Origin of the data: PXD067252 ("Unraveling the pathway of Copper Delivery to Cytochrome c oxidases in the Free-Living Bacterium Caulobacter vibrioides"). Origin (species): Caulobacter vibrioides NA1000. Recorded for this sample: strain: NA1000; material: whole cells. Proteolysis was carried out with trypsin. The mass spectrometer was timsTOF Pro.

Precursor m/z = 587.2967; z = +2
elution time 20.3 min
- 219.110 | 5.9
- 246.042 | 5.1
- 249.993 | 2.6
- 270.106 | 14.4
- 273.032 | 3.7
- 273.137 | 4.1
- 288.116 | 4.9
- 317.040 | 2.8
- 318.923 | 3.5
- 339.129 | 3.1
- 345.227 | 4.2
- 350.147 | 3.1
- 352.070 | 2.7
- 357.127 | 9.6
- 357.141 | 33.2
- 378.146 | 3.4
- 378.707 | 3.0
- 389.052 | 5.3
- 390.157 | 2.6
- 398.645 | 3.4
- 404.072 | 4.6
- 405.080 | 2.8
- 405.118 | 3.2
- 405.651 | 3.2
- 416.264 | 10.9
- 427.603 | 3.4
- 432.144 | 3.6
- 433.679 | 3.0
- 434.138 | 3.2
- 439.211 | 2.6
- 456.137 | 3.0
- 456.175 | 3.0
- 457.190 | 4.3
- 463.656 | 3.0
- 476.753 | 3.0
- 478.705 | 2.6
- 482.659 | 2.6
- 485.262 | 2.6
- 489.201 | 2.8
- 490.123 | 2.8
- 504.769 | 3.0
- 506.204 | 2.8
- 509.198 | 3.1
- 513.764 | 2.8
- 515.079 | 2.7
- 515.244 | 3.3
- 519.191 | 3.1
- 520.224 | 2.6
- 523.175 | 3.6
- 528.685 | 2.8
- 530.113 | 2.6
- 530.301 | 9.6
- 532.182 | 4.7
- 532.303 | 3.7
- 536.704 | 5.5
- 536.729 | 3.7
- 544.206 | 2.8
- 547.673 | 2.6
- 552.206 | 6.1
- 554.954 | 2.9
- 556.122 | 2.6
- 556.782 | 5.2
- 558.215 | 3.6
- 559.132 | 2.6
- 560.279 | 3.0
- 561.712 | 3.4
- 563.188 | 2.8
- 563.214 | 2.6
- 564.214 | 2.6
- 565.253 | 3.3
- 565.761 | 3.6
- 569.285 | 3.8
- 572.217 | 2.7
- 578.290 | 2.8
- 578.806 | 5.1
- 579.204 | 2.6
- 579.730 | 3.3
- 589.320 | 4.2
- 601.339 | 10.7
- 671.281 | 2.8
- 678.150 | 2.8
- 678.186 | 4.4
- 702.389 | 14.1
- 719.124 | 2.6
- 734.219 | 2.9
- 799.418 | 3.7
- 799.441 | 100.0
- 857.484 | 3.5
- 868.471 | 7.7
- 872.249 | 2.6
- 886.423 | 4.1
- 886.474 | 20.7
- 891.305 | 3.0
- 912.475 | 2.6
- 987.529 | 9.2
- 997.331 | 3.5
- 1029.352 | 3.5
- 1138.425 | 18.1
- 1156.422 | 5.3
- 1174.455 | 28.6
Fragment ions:
- 799.441: y8
- 357.141: b4-H2O
- 886.474: y9
- 270.106: b3-H2O
- 702.389: y7
- 416.264: y4
- 601.339: y6
- 530.301: y5
- 987.529: y10
- 868.471: y9-H2O
- 288.116: b3
- 345.227: y3
- 578.290: precursor-H2O 2+
- 485.262: y10-H2O 2+
Best candidate: GETSPTANALGR
Assignment confidence: confident
Other contenders: none
Modified residues: none; Elemental formula: C47H80N16O19; Precursor mass error: +0.2 ppm; Source protein: Cupin domain transcriptional regulator (CCNA_02073, A0A0H3C8W9); Residues: 49-60; Taxon: Caulobacter vibrioides; Order not fixed by the main ion series: G1-E2, L10-R12